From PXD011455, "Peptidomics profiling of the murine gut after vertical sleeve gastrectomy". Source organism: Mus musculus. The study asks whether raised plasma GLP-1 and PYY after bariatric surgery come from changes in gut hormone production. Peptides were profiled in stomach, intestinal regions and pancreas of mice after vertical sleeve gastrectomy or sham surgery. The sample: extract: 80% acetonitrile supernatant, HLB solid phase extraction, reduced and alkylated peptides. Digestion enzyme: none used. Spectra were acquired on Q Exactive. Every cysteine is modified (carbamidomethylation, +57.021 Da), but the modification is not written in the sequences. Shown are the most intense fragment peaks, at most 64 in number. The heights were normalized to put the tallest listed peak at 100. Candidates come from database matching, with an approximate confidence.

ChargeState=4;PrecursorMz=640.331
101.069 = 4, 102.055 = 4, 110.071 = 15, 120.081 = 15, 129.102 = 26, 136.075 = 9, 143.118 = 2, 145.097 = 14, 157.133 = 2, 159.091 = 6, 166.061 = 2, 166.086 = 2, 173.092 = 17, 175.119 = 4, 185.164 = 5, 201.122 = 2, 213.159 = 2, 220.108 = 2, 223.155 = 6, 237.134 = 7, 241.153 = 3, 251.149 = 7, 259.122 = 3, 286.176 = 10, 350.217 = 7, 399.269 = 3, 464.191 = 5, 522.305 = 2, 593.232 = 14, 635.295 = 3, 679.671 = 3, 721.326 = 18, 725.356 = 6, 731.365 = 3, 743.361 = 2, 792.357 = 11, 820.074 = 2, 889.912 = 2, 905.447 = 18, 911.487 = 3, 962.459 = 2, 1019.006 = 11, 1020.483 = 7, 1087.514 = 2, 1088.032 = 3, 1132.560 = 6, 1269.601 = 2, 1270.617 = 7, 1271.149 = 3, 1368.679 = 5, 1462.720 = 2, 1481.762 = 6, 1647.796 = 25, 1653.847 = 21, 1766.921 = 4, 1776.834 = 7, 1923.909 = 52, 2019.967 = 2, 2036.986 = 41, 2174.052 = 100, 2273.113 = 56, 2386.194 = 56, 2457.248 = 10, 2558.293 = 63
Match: TAIVHLFEWRWVDIAKECER, probability 99%
Formula: C117H176N32O31S
Theoretical neutral mass: 2557.2900 Da
Matched intensity: 86%
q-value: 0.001
Neutral mass: 2557.295 Da
Order not shown by the fragments: R10-V12, C18-E19
What each peak is: y1 = 175.12, y3 = 464.19, y4 = 593.23, y5 = 721.33, y6 = 792.36, y7 = 905.45, y8 = 1020.48, y11 2+ = 731.37, y12 = 1647.80, y13 = 1776.83, y14 = 1923.91, y14 2+ = 962.46, y15 = 2036.99, y15 2+ = 1019.01, y15 3+ = 679.67, y16 = 2174.05, y16 3+ = 725.36, y17 = 2273.11, y18 = 2386.19, y19 = 2457.25, b2 = 173.09, b3 = 286.18, b5 = 522.31, b8 = 911.49, b13 = 1653.85, b14 = 1766.92, y15-NH3 = 2019.97, a2 = 145.10, precursor = 2558.29, internal-IV-CO = 185.16, internal-IV = 213.16, internal-HL-CO = 223.16, internal-VH = 237.13, internal-HL = 251.15, internal-IVH = 350.22, imm. E = 102.06, imm. H = 110.07, imm. F = 120.08, imm. W = 159.09